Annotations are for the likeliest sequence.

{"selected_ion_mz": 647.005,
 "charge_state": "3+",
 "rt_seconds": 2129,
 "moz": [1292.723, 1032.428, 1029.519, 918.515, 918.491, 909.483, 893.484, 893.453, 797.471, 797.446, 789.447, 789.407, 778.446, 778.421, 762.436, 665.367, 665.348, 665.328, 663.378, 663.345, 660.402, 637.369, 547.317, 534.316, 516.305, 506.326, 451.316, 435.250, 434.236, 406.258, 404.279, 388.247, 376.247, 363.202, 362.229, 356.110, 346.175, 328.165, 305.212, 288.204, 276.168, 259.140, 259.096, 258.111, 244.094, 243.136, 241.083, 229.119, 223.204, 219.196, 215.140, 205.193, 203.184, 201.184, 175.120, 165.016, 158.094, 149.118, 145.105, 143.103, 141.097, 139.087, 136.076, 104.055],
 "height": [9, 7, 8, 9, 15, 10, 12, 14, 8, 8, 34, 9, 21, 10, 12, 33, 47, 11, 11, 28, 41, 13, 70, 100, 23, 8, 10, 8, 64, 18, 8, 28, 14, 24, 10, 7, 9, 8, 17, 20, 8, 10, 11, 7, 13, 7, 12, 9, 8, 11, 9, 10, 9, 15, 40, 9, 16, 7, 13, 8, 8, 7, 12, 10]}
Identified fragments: 175.120 y1 +R, 276.168 y2 +T, 363.202 y3 +S, 434.236 y4 +A, 547.317 y5 +L, 660.402 y6 +L, 789.447 y7 +E, 918.491 y8 +E, 406.258 b1 +(itraq8)-T, 534.316 b2 +Q, 665.367 b3 +M, 778.446 b4 +L, 893.484 b5 +D, 158.094 y1-NH3, 259.140 y2-NH3, 346.175 y3-NH3, 1029.519 y9-NH3, 516.305 b2-H2O, 506.326 a2, 637.369 a3, 215.140 int(EL-CO), 229.119 int(LD), 243.136 int(EL), 244.094 int(DQ), 258.111 int(QE), 104.055 imm. M, 305.212 whole tag
Match: (itraq8)-TQMLDQEELLASTR [99%]
Elemental formula: C74[13C]7H139N22[15N]O29S
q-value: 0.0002
Species: Felis catus
Measured neutral mass: 1937.993 Da
Order not shown by the fragments: none

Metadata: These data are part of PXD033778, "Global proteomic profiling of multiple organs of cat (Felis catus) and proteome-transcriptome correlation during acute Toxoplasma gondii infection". Sample from Felis catus. The sample: time: 7 days post-infection. Protease for the digest: trypsin. MS/MS acquired on TripleTOF 5600.